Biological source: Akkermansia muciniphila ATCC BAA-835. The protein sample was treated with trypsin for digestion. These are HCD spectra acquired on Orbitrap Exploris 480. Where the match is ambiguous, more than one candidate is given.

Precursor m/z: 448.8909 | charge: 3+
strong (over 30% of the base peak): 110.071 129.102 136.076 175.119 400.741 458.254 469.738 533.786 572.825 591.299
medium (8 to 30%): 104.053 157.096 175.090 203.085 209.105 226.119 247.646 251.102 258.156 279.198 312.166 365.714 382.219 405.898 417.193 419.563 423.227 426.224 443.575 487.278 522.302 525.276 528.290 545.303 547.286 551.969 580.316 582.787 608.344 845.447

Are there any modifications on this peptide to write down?
No, none.

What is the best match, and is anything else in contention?
1) YDKSLDEYRR | 0.99

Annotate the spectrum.
136.076 is imm. Y, 533.786 is y8++, 591.299 is y9++, 469.738 is y7++, 175.119 is y1+, 312.166 is y4++, 247.646 is y3++, 251.102 is a2+, 525.276 is y8-NH3++, 426.224 is y6++, 582.787 is y9-NH3++

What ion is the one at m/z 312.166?
Peak m/z 312.166 -> y4++: the last 4 residues (EYRR), charge 2+.

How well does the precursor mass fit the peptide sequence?
Theoretical m/z = 448.8896, thus error = +2.9 ppm.